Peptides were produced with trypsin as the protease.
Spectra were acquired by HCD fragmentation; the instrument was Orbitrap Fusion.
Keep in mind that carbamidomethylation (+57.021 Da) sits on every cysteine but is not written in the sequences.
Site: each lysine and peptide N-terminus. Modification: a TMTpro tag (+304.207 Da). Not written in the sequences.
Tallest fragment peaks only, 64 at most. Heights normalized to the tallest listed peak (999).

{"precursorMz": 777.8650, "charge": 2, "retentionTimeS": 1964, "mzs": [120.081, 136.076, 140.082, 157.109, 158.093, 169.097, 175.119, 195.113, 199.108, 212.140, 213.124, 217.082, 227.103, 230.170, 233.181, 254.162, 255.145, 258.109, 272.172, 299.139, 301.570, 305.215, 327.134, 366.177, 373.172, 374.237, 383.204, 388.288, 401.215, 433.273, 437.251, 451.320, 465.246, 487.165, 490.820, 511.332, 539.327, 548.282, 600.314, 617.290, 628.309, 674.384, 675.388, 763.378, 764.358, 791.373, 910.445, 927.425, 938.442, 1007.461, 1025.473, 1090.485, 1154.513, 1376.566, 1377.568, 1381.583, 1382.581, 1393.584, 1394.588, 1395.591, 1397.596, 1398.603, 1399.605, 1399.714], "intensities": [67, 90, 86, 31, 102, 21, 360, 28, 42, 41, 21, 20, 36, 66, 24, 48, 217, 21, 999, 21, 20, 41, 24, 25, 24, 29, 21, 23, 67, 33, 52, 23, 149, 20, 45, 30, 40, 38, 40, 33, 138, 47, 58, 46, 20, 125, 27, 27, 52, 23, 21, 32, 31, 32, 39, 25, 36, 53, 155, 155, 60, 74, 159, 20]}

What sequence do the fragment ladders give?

For the precursor at m/z 777.8650 in charge state 2+, the neutral mass is 1553.715 Da.

Start at 19.018 (water plus a proton) and follow the y series from the C-terminus:
y1 175.119: +156.101 = R
y2 272.172: +97.053 = P
y3 401.215: +129.043 = E
y5 617.290: +216.075 = a gap that could be D + T, or E + S
y6 764.358: +147.068 = F
y7 927.425: +163.067 = Y
y8 1090.485: +163.060 = Y
Going from the last y ion to the whole peptide (MH+): 464.24 = C(+57.02) with the terminal +304.21

b series | from N-terminus | start H+ (1.007):
b1 465.246: +464.239 = C(+57.02) with the terminal +304.21
b2 628.309: +163.063 = Y
b3 791.373: +163.064 = Y
b4 938.442: +147.069 = F
b5 1025.473: +87.031 = S
b6 1154.513: +129.040 = E
What is left from the last b ion to MH+ less water: 382.20 = a gap of unknown composition

Peptide match CYYFSEEPR; calc. mass 1553.715 Da.

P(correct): 99%
Fragment annotation:
- 120.081: immonium F
- 136.076: immonium Y
- 157.109: y1-H2O
- 158.093: y1-NH3
- 175.119: y1
- 199.108: internal EP-CO
- 217.082: internal SE
- 227.103: internal EP
- 254.162: y2-H2O
- 255.145: y2-NH3
- 272.172: y2
- 299.139: internal YY-CO
- 305.215: intact tag
- 327.134: internal YY
- 383.204: y3-H2O
- 401.215: y3
- 437.251: a1
- 465.246: b1
- 600.314: a2
- 617.290: y5
- 628.309: b2
- 763.378: a3
- 764.358: y6
- 791.373: b3
- 910.445: a4
- 927.425: y7
- 938.442: b4
- 1007.461: b5-H2O
- 1025.473: b5
- 1090.485: y8
- 1154.513: b6